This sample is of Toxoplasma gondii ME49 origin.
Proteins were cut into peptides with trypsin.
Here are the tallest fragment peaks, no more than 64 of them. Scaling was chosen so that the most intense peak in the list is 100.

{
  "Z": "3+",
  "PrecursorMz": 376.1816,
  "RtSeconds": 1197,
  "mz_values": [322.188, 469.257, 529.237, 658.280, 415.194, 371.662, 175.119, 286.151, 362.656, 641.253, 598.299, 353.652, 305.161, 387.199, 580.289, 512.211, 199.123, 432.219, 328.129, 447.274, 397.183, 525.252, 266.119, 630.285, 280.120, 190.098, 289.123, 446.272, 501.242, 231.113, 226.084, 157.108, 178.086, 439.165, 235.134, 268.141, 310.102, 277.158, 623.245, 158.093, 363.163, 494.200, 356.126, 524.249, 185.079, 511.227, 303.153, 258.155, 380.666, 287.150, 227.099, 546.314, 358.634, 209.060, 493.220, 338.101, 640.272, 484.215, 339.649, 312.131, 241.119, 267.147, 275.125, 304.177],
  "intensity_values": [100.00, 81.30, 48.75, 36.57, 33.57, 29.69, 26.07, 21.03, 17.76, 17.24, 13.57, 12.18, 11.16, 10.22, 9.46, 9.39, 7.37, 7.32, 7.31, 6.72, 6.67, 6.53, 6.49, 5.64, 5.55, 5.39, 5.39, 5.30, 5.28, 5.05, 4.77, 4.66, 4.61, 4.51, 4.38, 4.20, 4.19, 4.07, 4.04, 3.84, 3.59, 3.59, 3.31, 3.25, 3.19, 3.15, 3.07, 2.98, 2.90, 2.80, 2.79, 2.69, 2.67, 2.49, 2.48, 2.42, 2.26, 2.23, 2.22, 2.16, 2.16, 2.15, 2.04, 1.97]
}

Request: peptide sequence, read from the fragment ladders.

The 3+ precursor at m/z 376.1816 corresponds to a neutral mass of 1125.523 Da.

Start at 19.018 (water plus a proton) and follow the y series from the C-terminus:
y1 175.119: +156.101 = R
y2 322.188: +147.069 = F
y3 469.257: +147.069 = F
y4 598.299: +129.042 = E
From the final y ion to the whole peptide (MH+): 528.23 = an unresolved gap

b-ion ladder, read starting at the N-terminus, from a single proton (1.007):
b2 286.151: +285.144 = a gap (could be E + R, or V + W, in either order)
b3 415.194: +129.043 = E
b4 529.237: +114.043 = N
b5 658.280: +129.043 = E
The gap from the last b ion to the whole peptide (MH+, less water) is 450.24, which corresponds to an unresolved gap

These singly charged ions give only part of the sequence: {285.144}ENEFFR.

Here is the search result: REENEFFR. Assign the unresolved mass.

Gap 285.144 -> RE (285.144)
Peptide mass: 1125.520 Da (calculated).

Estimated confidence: high, 99%
Annotation: 157.108 = y1-H2O, 158.093 = y1-NH3, 175.119 = y1, 235.134 = y3^2, 258.155 = a2, 268.141 = b2-H2O, 286.151 = b2, 304.177 = y2-H2O, 305.161 = y2-NH3, 322.188 = y2, 387.199 = a3, 397.183 = b3-H2O, 415.194 = b3, 469.257 = y3, 501.242 = a4, 511.227 = b4-H2O, 512.211 = b4-NH3, 529.237 = b4, 580.289 = y4-H2O, 598.299 = y4, 630.285 = a5, 640.272 = b5-H2O, 641.253 = b5-NH3, 658.280 = b5